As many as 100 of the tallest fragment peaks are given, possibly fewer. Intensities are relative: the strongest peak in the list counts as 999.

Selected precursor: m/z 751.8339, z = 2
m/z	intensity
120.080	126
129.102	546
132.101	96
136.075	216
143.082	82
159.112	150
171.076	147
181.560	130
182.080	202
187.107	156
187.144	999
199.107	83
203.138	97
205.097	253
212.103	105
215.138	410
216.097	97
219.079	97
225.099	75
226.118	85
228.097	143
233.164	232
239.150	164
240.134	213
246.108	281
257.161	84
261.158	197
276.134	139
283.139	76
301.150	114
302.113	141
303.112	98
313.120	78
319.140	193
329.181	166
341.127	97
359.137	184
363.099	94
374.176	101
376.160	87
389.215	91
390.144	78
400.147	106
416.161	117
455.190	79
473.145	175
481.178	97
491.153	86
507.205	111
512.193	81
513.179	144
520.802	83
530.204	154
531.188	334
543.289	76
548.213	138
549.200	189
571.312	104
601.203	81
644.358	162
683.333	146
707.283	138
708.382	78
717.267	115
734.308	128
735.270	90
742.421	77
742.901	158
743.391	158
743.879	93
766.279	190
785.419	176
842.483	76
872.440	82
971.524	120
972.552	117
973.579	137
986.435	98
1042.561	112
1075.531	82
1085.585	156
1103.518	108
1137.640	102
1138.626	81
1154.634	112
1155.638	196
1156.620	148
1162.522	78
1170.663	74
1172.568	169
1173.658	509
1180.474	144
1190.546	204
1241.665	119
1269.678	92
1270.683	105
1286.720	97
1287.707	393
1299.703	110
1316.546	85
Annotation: 136.075 imm. Y, 159.112 a2, 182.080 y1, 187.107 b2, 313.120 y2, 400.147 y3, 571.312 b5, 785.419 b7, 872.440 b8, 1103.518 b10, 1190.546 b11, 1316.546 y11
Peptide call: SVVERVDSC[+57.0215]ASMY
Posterior probability: 90%
Elemental formula: C61H99N17O23S2
Calculated mass: 1501.6541 Da
Mass error: -0.6 ppm
Matched intensity: 11%
Bond coverage: 7 of 12
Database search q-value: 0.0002
Source protein: AP-3 complex subunit delta-1 (AP3D1, O14617)
Protein positions: 1095-1107
Measured neutral mass: 1501.653 Da
Residues the ladder does not order: S1-V2, V3-R5, V6-D7, C9-A10

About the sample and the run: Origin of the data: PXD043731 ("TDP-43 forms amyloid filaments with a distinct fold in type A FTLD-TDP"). In terms of species, the sample is from Homo sapiens. The peptides come from proteins digested with chymotrypsin. Run on Orbitrap Eclipse, fragmented with HCD.